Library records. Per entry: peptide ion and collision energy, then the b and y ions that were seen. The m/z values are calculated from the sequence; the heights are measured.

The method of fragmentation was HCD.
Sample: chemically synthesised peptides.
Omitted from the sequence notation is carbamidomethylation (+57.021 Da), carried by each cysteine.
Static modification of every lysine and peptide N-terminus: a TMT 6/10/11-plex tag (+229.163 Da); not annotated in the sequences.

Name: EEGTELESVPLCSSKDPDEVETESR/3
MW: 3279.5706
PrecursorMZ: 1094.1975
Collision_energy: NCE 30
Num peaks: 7
849.395 14 y7
1017.494 14 b7
1039.499 43 y16(2+)
1061.475 86 y9
1110.559 100 b16(2+)
1203.594 29 b9
1216.599 14 b18(2+)

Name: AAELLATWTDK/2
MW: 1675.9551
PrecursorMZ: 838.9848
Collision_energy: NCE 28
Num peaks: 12
376.276 100 y1
501.287 25 b3
592.350 25 y3
614.371 50 b4
727.455 50 b5
778.430 25 y4
798.492 50 b6
879.477 25 y5
899.540 25 b7
950.514 50 y6
1063.599 25 y7
1301.694 50 b10

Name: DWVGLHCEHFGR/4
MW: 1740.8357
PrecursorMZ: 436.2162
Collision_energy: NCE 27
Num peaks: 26
175.119 4 y1
190.108 2 y3(2+)
232.140 8 y2
258.638 2 y4(2+)
314.805 19 y7(3+)
345.197 19 b1
352.500 6 y8(3+)
371.507 15 y9(3+)
379.209 21 y3
403.174 10 y6(2+)
404.529 4 y10(3+)
455.219 4 b9(3+)
469.258 2 b6(2+)
471.704 94 y7(2+)
516.268 9 y4
528.246 15 y8(2+)
531.276 79 b2
556.756 100 y9(2+)
606.291 7 y10(2+)
613.795 5 b8(2+)
630.345 8 b3
645.310 8 y5
687.366 24 b4
800.450 5 b5
805.341 24 y6
942.400 2 y7

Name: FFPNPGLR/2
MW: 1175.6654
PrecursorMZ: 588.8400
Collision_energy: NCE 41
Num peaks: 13
175.119 80 y1
288.203 4 y2
345.224 3 y3
377.239 86 b1
442.277 40 y4
524.307 100 b2
556.320 6 y5
621.360 5 b3
653.373 54 y6
735.403 70 b4
800.441 32 y7
832.456 2 b5
889.477 15 b6

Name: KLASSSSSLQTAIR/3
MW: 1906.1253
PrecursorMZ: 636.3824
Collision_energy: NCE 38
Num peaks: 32
175.119 100 y1
288.203 11 y2
294.218 54 b1(2+)
350.760 49 b2(2+)
351.219 1 y6(2+)
359.240 12 y3
386.278 65 b3(2+)
429.794 36 b4(2+)
460.288 19 y4
473.310 27 b5(2+)
516.826 27 b6(2+)
560.342 32 b7(2+)
587.428 11 b1
588.346 19 y5
603.858 77 b8(2+)
660.400 36 b9(2+)
700.512 4 b2
701.430 13 y6
724.430 32 b10(2+)
771.549 3 b3
774.953 7 b11(2+)
788.462 14 y7
810.472 3 b12(2+)
867.014 7 b13(2+)
875.495 80 y8
962.527 14 y9
1049.559 13 y10
1136.591 23 y11
1206.709 3 b8
1207.628 16 y12
1319.793 2 b9
1320.712 10 y13

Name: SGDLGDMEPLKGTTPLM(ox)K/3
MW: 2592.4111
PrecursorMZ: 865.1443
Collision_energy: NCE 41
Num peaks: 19
317.202 17 b1
374.224 8 b2
376.276 34 y1
489.251 100 b3
523.311 3 y2
602.335 13 b4
659.356 9 b5
733.448 4 y4
774.383 78 b6
801.434 9 b11(2+)
829.945 5 b12(2+)
834.496 1 y5
880.469 5 b13(2+)
905.424 16 b7
930.992 4 b14(2+)
992.565 1 y7
1034.466 30 b8
1131.519 4 b9
1244.603 5 b10

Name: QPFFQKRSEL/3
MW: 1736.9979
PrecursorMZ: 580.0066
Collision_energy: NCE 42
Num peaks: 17
120.081 26 immonium F
132.102 4 y1
358.229 100 b1
455.282 4 b2
495.301 1 y6(2+)
504.278 4 y4
568.835 3 y7(2+)
602.350 23 b3
617.871 6 b6(2+)
642.369 3 y8(2+)
690.896 42 y9(2+)
749.418 6 b4
877.477 4 b5
989.594 2 y6
1136.662 3 y7
1283.731 1 y8
1380.784 6 y9

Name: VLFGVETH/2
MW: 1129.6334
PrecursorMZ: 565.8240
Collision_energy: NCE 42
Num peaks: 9
156.077 100 y1
257.124 20 y2
329.239 39 b1
386.167 2 y3
442.323 33 b2
589.391 16 b3
646.413 47 b4
745.481 15 b5
874.524 8 b6

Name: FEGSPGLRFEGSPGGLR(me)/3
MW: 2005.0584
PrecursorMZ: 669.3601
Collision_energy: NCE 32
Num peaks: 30
189.135 100 y1
257.161 6 y5(2+)
302.219 4 y2
359.240 4 y3
377.239 42 b1
416.262 4 y4
467.243 6 y9(2+)
506.281 49 b2
513.314 28 y5
537.301 33 b8(2+)
545.294 7 y10(2+)
563.303 10 b3
600.346 10 y6
610.835 6 b9(2+)
650.335 57 b4
657.368 84 y7
675.356 65 b10(2+)
678.873 19 y13(2+)
703.867 13 b11(2+)
722.389 6 y14(2+)
747.383 75 b12(2+)
750.900 100 y15(2+)
786.410 38 y8
804.409 34 b6
815.421 45 y16(2+)
824.420 22 b14(2+)
852.931 86 b15(2+)
909.473 73 b16(2+)
917.493 56 b7
933.479 56 y9

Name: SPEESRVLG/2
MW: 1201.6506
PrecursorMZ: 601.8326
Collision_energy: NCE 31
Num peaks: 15
189.123 15 y2
288.192 2 y3
317.202 88 b1
443.735 6 y8(2+)
444.293 2 y4
458.240 80 b6(2+)
507.775 25 b7(2+)
531.325 100 y5
543.298 38 b3
564.317 60 b8(2+)
660.367 26 y6
672.340 92 b4
759.372 7 b5
789.410 3 y7
886.463 90 y8

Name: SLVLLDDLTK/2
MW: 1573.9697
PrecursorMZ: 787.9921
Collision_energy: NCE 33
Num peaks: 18
317.202 40 b1
376.276 49 y1
430.286 67 b2
477.323 27 y2
529.355 100 b3
590.407 77 y3
642.439 71 b4
705.434 64 y4
755.523 38 b5
820.461 50 y5
870.550 51 b6
933.545 50 y6
985.577 50 b7
1046.630 52 y7
1098.661 12 b8
1145.698 24 y8
1199.708 8 b9
1258.782 10 y9

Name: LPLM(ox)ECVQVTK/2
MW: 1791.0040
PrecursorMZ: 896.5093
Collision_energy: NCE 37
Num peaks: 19
343.254 100 b1
376.276 34 y1
440.307 8 b2
477.323 45 y2
553.391 14 b3
576.392 28 y3
700.427 2 b4
704.450 33 y4
725.386 2 y10(2+)
803.519 16 y5
829.469 10 b5
963.549 18 y6
989.500 3 b6
1088.568 2 b7
1092.592 14 y7
1216.627 3 b8
1315.695 4 b9
1352.712 3 y9
1449.764 6 y10